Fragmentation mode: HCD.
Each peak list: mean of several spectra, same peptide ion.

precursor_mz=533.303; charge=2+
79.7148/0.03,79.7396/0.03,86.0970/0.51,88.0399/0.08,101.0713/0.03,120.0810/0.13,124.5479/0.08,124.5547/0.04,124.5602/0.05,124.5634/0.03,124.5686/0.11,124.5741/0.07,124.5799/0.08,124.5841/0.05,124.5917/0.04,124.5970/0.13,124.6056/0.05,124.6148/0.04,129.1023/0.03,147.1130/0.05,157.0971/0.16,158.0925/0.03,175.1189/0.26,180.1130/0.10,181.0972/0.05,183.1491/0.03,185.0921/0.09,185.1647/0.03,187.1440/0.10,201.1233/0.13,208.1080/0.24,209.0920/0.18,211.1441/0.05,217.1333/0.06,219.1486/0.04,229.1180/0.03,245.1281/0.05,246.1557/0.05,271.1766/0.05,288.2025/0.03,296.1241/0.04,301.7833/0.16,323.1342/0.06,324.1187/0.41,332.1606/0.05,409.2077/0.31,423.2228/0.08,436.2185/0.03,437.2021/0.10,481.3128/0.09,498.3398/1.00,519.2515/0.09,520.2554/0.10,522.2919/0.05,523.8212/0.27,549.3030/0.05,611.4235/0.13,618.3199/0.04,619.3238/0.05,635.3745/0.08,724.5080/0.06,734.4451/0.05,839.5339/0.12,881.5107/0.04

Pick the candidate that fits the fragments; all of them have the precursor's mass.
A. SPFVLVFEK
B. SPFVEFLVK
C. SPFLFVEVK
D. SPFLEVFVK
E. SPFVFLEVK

A
Ion matches (b and y): 8 for A, 6 for B, 5 for C, 5 for D and 6 for E.

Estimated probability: 0.99
Fragment annotation: [(86.0970, "Imm-L/I"), (120.0810, "Imm-F"), (129.1023, "y1-18"), (147.1130, "y1"), (157.0971, "a2"), (185.0921, "b2"), (332.1606, "b3"), (423.2228, "y3"), (522.2919, "y4"), (635.3745, "y5"), (734.4451, "y6"), (881.5107, "y7")]